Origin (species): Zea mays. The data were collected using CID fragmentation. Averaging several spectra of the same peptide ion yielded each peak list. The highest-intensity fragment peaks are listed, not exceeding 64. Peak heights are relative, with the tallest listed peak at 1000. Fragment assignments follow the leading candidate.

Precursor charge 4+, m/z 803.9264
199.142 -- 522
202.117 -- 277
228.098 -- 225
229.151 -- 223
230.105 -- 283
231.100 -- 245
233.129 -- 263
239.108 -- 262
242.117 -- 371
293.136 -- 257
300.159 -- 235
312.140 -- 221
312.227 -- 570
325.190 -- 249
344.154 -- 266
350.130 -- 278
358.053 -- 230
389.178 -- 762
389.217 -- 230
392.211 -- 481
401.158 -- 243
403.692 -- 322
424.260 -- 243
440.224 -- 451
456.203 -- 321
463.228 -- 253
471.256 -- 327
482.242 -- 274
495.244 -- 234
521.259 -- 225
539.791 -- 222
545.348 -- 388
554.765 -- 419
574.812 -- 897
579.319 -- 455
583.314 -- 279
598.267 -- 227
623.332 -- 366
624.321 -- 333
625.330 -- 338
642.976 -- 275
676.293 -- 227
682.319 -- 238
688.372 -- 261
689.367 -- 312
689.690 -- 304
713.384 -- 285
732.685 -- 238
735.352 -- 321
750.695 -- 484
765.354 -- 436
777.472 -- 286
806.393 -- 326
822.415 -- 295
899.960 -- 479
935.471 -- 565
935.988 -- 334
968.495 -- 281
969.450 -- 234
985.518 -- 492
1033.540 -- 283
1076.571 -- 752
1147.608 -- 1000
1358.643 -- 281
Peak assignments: y4 at 392.211, y5 at 521.259, y7 at 735.352, y8 at 806.393, y8(2+) at 403.692, y9 at 969.450, y12 at 1358.643, y17(2+) at 899.960, y18(2+) at 935.471, y20(2+) at 1033.540, y20(3+) at 689.367, b2 at 199.142, b3 at 312.227, b7 at 777.472, b10 at 1076.571, b11 at 1147.608, int PVAG at 325.190, int YAD at 350.130, int PVAGV at 424.260, y20(3+) iso1 at 689.690, y18(2+) iso1 at 935.988
Possible sequences:
#1 VVIPRPDPSDAPVAGVGKVFLEYADVEGSTK, very likely, 90%
Calculated monoisotopic mass: 3211.6765 Da; Cleavages seen: 13 of 30; Order not fixed by the main ion series: P4-D7, P8-D10, P12-V13, G15-V19, F20-E22, D25-V26, G28-K31